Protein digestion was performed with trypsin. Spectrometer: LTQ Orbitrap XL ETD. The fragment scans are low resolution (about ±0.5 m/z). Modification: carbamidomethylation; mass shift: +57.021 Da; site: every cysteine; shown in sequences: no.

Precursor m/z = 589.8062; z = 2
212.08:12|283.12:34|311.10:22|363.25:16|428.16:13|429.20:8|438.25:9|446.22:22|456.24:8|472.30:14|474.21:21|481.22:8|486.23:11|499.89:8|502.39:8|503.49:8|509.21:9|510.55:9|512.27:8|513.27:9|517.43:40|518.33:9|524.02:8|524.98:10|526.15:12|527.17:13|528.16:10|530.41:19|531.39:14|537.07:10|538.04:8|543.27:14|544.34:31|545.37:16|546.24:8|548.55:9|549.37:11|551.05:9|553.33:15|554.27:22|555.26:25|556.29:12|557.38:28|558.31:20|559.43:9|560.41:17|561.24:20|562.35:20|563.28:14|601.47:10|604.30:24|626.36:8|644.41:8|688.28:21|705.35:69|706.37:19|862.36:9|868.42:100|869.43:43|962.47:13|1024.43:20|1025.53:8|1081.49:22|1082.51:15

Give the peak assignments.
446.22,y4
517.43,y5
604.30,y6
705.35,y7
868.42,y8
1024.43,y10
1081.49,y11
212.08,b3
311.10,b4
474.21,b5
862.36,b9
688.28,y7-NH3
456.24,b5-H2O
283.12,a4
518.33,y5 M+1
706.37,y7 M+1
869.43,y8 M+1
1025.53,y10 M+1
1082.51,y11 M+1

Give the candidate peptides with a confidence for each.
PGGVYTSAEVAK (0.99)

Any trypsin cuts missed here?
None present.

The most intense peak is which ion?
m/z: 868.42 | Ion: y8 | Description: the last 8 residues (YTSAEVAK), charge 1+

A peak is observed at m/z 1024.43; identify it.
The peak at m/z 1024.43 is assigned to y10, which represents the last 10 residues (GVYTSAEVAK), charge 1+.

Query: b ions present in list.
b3, b4, b5 and b9.